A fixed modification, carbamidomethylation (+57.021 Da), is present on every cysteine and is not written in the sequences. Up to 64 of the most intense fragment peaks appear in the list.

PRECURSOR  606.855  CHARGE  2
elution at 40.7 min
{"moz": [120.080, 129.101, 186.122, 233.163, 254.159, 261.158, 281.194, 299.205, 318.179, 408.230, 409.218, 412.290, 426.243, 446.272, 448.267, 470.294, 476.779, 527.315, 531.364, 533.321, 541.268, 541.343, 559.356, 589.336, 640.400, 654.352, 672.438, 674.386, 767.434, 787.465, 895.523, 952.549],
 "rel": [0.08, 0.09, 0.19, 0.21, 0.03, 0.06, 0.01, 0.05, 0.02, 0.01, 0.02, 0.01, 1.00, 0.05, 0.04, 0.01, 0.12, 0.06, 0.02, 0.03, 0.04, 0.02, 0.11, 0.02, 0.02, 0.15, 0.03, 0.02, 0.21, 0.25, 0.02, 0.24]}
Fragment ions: y4 = 426.243, y5 +D = 541.268, y6 +L = 654.352, y7 +I = 767.434, y8 +K = 895.523, y8++ = 448.267, y9 +G = 952.549, y9++ = 476.779, y10++ +I = 533.321, b2 +FI = 261.158, b3 +G = 318.179, b4 +K = 446.272, b5 +I = 559.356, b6 +L = 672.438, b7 +D = 787.465, y4-H2O = 408.230, y4-NH3 = 409.218, b5-H2O = 541.343, a2 = 233.163, a5 = 531.364, internal-GK = 186.122, internal-PR = 254.159, internal-IGK = 299.205, internal-IGKI = 412.290, internal-KILD = 470.294, imm F = 120.080
Peptide call: FIGKILDPRGP - fairly confident
Modifications: none | Elemental formula: C57H93N15O14 | Precursor neutral mass: 1211.695 Da | Residues whose order the peaks leave open: P8-P11

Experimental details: organism=Homo sapiens. Fragmentation = HCD.